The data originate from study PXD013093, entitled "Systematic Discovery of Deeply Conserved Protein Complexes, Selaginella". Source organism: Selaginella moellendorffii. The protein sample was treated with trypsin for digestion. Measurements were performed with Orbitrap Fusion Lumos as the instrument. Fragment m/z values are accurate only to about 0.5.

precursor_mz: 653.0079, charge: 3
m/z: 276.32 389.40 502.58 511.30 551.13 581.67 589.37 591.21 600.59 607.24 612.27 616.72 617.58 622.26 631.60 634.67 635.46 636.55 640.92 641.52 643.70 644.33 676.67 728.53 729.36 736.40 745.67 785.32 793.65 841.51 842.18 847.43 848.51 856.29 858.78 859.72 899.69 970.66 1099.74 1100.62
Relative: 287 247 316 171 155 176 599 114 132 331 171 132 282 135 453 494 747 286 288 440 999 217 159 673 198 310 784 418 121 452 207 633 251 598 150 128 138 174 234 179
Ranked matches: {"FVADGVFYAELNELLTR": "secure"}
Modified residues: none; Explained intensity: 49%; Cleavages seen: 11 of 16; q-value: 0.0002; Stretches of unproven order: F1-V2, A3-V6, T16-R17
Explained peaks:
m/z 276.32: y2
m/z 389.40: y3
m/z 502.58: y4
m/z 589.37: b6
m/z 607.24: b11 2+
m/z 631.60: y5
m/z 728.53: b13 2+
m/z 736.40: b7
m/z 745.67: y6
m/z 785.32: b14 2+
m/z 841.51: b15 2+
m/z 856.29: y15 2+
m/z 858.78: y7
m/z 899.69: b8
m/z 970.66: b9
m/z 1099.74: b10
m/z 1100.62: b10 M+1